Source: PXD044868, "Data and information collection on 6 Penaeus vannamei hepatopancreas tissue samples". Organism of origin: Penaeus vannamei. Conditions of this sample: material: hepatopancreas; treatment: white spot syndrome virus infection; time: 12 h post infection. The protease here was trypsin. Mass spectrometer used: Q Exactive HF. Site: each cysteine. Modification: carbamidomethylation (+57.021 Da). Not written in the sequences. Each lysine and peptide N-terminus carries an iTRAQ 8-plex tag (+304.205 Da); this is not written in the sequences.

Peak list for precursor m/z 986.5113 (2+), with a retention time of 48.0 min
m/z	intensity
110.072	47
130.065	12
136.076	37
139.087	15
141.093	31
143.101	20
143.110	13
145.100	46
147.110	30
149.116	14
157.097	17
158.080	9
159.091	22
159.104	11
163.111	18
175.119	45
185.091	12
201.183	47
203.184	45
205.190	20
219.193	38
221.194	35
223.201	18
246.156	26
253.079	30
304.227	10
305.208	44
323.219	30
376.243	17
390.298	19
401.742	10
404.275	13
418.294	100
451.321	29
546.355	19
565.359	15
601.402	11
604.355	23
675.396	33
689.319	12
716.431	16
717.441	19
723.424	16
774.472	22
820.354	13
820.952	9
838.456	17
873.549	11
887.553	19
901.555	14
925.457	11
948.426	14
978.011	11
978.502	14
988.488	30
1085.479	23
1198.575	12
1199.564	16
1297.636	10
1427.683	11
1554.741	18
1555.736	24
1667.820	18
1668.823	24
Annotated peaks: {"175.119": "y1", "246.156": "y2", "689.319": "y6", "820.354": "y7", "948.426": "y8", "1085.479": "y9", "1198.575": "y10", "1297.636": "y11", "1554.741": "y13", "418.294": "b1", "546.355": "b2", "675.396": "b3", "774.472": "b4", "887.553": "b5", "390.298": "a1", "978.011": "prec-NH3²⁺", "110.072": "H immonium", "1555.736": "y13 isotope"}
First choice: IQEVLHQMGQEEAR
Confidence: 99%
Modified residues: only the fixed ones
Chemical formula: C76[13C]7H138N25[15N]O27S
Monoisotopic mass: 1971.0151 Da
Bond coverage: 10 of 13
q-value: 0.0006
From protein: Putative caprin-1-like isoform X2 (C7M84_000474, A0A423TWD5)
Location: 118-131
Observed mass: 1971.008 Da